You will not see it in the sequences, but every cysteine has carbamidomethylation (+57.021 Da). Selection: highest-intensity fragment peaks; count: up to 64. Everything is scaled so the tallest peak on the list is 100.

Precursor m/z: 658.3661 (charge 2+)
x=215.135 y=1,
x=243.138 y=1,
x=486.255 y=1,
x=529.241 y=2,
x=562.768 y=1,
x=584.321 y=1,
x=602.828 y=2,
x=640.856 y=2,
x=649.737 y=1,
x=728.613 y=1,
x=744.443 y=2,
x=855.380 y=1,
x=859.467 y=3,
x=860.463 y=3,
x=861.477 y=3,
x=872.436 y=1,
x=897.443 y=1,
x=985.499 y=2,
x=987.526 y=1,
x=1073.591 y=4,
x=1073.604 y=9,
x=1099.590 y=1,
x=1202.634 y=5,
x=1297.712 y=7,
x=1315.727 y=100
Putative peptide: LEK[hydroxyisobutyryl]DNWLLAK
Match probability: 0.40
Peak labels:
y6: 744.44
y7: 859.47
y8: 1073.60
y9: 1202.63
b2: 243.14
b7: 985.50
b6-NH3: 855.38
precursor: 1315.73

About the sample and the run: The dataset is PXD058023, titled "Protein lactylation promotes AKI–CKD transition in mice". The specimen is from Mus musculus. The protein sample was treated with trypsin for digestion. Which instrument? timsTOF Pro. Fragment peaks have been charge-reduced to 1+ wherever their charge could be determined.